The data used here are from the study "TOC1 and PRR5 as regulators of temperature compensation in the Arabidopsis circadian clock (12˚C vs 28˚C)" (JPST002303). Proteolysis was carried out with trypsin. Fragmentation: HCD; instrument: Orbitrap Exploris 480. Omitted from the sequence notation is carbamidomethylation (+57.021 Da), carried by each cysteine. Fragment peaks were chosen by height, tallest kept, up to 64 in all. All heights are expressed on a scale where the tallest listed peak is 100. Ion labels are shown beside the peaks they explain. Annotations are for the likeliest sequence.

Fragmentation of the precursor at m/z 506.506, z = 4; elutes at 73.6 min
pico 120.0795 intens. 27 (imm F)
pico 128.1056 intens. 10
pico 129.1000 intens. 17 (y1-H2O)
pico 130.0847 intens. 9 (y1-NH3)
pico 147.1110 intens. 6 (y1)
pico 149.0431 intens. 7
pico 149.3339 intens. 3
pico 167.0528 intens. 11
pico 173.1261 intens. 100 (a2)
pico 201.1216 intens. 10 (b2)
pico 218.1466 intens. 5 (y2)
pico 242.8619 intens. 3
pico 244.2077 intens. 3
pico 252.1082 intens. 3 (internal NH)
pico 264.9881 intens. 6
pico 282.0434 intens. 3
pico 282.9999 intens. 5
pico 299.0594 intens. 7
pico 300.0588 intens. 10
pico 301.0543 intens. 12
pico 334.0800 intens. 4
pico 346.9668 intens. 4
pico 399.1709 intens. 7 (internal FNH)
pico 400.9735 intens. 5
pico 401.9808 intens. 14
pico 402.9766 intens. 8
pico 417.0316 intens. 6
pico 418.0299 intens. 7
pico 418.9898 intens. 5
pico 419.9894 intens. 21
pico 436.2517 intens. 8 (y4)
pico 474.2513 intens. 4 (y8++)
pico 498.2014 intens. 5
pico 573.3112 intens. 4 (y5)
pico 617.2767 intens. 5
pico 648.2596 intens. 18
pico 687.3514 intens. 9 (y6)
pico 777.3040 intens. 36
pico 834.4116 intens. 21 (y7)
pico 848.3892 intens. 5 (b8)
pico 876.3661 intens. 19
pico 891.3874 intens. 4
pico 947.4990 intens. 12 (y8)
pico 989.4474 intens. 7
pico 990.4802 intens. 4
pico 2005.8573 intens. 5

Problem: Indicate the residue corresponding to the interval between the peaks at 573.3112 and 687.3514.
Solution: The peaks are 114.0402 apart, matching asparagine (N) with residue mass 114.0429.

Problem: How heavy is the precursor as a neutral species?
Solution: Subtract 1.00728 from the m/z and multiply the result by 4: 2021.995 Da.

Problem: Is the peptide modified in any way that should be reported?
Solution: Negative.

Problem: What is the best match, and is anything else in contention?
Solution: {"SLGGRDFDEVLFNHFAAK": "high, 99%"}